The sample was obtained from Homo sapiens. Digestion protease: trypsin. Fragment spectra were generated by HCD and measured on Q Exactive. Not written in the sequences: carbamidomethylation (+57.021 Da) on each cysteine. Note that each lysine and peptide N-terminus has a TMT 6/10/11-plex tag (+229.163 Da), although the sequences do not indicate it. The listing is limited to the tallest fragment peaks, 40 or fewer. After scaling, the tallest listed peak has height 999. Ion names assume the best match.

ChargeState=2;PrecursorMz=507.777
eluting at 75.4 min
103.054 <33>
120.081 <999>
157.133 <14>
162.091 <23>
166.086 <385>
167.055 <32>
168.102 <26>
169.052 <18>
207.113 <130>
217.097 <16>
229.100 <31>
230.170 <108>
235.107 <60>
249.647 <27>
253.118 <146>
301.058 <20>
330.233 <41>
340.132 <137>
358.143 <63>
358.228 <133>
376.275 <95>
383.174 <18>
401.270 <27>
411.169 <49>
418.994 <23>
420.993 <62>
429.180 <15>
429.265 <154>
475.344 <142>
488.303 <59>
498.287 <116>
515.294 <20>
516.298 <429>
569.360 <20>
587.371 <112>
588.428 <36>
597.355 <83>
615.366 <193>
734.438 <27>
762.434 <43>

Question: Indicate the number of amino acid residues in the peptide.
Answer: 7 residues in total.

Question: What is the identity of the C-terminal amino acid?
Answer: F = phenylalanine.

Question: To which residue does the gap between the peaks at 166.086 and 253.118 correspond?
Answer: Between the peaks lies a gap of 87.032, matching serine (S), for which the residue mass is 87.032.

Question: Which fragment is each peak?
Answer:
m/z 166.09: y1
m/z 253.12: y2
m/z 358.23: b1
m/z 429.27: b2
m/z 516.30: b3
m/z 615.37: b4
m/z 762.43: b5
m/z 235.11: y2-H2O
m/z 498.29: b3-H2O
m/z 597.36: b4-H2O
m/z 330.23: a1
m/z 401.27: a2
m/z 488.30: a3
m/z 587.37: a4
m/z 734.44: a5
m/z 120.08: immonium F
m/z 230.17: cleaved tag

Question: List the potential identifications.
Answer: QASVFSF (prob. 99%)

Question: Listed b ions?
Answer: b1, b2, b3, b4 and b5.

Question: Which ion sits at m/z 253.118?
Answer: The ion observed at m/z 253.118 is y2. It represents the last 2 residues (SF), charge 1+.